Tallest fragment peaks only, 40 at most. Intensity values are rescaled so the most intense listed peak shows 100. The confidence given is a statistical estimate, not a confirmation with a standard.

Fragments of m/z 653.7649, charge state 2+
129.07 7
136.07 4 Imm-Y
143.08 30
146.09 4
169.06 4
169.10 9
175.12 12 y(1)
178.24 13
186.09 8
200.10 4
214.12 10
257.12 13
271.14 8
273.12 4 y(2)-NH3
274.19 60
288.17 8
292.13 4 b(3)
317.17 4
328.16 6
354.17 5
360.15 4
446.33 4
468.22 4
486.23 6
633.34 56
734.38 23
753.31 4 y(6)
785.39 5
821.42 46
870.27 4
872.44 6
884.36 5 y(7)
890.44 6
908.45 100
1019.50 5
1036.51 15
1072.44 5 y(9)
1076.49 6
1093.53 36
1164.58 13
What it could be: {"YAGMMQYDGDR": "90%"}
Modified residues: none; Elemental formula: C54H79N15O19S2; Calculated mass: 1305.5118 Da; Precursor mass error: +2.6 ppm; Matched intensity: 7%; Cleavages seen: 5 of 10; Source protein: Uncharacterized protein (I4F81_008770, A0ACC3C7Q0)

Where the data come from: Sample organism: Pyropia haitanensis. Freeze-dried thalli lysed in SDT buffer, acetone-precipitated, trypsin-digested, desalted; peptides fractionated and analysed by nano-LC (Easy-nLC 1200, PepMap C18) MS/MS on an Orbitrap Fusion Lumos; label-free quantification. Conditions of this sample: material: thalli; treatment: hydrated (control). The digest was prepared with trypsin. Recorded with HCD fragmentation (instrument: Orbitrap Fusion Lumos).